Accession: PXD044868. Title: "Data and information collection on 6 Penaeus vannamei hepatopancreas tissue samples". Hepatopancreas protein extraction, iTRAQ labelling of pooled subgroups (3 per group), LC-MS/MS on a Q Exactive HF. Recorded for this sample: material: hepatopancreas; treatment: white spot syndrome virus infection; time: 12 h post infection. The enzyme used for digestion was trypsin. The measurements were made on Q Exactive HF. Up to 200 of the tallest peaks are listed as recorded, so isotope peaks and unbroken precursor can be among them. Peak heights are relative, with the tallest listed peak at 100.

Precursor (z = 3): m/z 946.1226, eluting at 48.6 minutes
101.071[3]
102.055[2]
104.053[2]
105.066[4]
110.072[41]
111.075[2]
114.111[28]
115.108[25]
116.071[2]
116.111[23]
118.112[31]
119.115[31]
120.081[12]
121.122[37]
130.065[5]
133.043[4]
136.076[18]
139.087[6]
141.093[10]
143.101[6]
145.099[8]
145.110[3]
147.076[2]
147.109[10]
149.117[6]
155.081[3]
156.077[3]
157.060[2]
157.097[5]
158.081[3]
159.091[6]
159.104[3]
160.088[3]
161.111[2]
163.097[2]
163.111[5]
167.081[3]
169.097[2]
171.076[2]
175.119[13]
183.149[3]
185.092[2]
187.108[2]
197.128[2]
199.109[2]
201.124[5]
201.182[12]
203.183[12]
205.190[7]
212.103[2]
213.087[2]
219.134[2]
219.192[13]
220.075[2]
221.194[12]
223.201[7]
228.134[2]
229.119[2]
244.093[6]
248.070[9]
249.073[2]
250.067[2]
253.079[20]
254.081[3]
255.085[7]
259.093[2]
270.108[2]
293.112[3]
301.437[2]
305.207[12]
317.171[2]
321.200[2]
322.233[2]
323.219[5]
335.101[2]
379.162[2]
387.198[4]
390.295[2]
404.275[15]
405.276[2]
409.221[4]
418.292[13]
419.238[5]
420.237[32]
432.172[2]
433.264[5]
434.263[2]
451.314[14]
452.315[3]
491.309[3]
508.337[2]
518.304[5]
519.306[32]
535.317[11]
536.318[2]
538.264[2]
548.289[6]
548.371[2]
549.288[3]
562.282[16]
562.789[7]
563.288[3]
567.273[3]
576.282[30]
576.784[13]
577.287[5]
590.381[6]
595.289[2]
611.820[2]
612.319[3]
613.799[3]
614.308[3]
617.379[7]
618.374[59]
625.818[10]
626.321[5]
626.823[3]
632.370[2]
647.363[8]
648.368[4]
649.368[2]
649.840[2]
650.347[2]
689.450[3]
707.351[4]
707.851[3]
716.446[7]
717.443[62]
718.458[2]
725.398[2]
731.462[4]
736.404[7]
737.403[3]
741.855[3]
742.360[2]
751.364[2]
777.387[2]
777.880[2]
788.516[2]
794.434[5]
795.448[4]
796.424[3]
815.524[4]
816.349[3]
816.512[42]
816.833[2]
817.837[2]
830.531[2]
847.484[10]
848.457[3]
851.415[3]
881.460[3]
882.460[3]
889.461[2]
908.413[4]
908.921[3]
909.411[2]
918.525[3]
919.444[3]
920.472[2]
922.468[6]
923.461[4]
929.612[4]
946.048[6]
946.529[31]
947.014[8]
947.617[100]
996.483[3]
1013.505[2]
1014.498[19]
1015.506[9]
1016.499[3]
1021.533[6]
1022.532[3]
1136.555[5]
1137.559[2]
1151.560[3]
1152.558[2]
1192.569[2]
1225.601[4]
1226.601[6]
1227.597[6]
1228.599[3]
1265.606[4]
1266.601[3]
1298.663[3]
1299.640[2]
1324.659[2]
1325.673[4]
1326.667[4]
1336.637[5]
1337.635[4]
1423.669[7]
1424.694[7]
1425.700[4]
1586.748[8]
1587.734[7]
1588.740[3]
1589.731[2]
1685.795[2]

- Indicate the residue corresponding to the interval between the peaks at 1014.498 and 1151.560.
  A gap of 137.062 fits histidine (H), residue mass 137.059.

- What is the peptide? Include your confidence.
  [iTRAQ8plex]-LGSYSSN[Deamidated]HVYSAEDVADVVEYAR, probability 0.98

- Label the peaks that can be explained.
  102.055: Imm-E | 110.072: Imm-H | 111.075: Imm-H isotope | 114.111: reporter ion | 115.108: reporter ion | 116.111: reporter ion | 118.112: reporter ion | 119.115: reporter ion | 121.122: reporter ion | 136.076: Imm-Y | 175.119: y1+ | 390.295: a1+ | 409.221: y3+ | 418.292: b1+ | 538.264: y4+ | 567.273: b8-H2O++ | 576.282: b8++ | 576.784: b8++ isotope | 577.287: b8++ 2nd isotope | 625.818: b9++ | 626.321: b9++ isotope | 626.823: b9++ 2nd isotope | 707.351: b10++ | 707.851: b10++ isotope | 736.404: y6+ | 737.403: y6+ isotope | 741.855: b11-H2O++ | 742.360: b11-H2O++ isotope | 777.387: b12-H2O++ | 794.434: b5-H2O+ | 851.415: y7+ | 881.460: b6-H2O+ | 882.460: b6-H2O+ isotope | 908.413: b14++ | 908.921: b14++ isotope | 922.468: y8+ | 996.483: b7-H2O+ | 1014.498: b7+ | 1015.506: b7+ isotope | 1021.533: y9+ | 1022.532: y9+ isotope | 1136.555: y10+ | 1137.559: y10+ isotope | 1151.560: b8+ | 1152.558: b8+ isotope | 1265.606: y11+ | 1266.601: y11+ isotope | 1336.637: y12+ | 1337.635: y12+ isotope | 1423.669: y13+ | 1586.748: y14+ | 1685.795: y15+

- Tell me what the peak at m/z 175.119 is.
  The ion y1+ gives the peak at m/z 175.119; it corresponds to the last residue (R), charge 1+.

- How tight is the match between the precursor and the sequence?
  The m/z should be 946.1241 in theory, so the error is -1.6 ppm.

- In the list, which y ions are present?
  y1, y3, y4, y6, y7, y8, y9, y10, y11, y12, y13, y14 and y15.

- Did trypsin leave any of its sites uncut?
  There are none.